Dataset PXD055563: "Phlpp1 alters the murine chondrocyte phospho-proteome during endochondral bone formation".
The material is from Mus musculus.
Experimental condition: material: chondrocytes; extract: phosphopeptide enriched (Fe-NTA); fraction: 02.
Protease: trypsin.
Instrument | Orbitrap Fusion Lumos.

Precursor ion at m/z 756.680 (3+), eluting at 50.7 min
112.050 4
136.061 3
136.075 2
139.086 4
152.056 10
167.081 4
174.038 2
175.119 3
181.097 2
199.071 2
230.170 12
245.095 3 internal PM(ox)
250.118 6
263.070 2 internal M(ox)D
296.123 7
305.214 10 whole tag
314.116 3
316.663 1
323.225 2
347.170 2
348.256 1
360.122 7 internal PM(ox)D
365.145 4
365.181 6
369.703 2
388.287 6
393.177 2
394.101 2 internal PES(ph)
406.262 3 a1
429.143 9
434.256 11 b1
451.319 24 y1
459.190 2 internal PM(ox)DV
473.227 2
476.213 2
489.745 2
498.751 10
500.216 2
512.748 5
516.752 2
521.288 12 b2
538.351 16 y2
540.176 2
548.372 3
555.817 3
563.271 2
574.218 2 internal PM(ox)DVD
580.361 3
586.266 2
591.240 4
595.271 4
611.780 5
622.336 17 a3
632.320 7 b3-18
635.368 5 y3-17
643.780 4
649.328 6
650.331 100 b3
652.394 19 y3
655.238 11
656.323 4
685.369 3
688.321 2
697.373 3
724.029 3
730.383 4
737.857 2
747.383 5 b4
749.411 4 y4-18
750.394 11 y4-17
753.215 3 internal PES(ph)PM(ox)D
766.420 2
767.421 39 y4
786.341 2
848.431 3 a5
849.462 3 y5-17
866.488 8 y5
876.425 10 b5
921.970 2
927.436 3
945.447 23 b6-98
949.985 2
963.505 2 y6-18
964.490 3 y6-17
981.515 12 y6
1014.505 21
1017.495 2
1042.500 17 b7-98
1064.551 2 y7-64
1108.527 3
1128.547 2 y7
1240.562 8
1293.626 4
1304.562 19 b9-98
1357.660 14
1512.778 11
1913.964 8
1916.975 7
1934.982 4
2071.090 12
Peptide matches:
- (tmtpro)-ESEPES(ph)PM(ox)DVDNSK(tmtpro) [0.99]
Mods: a TMTpro tag on the N-terminus, phosphorylation on S6, oxidation on M8 and a TMTpro tag on K14; Molecular formula: C78[13C]14H149N18[15N]4O39PS; Bond coverage: 12 of 13; Source protein: Poly(ADP-ribose) glycohydrolase (Parg, O88622); Position in protein: 292-305; Neutral mass: 2267.018 Da; Residues the ladder does not order: S6-P7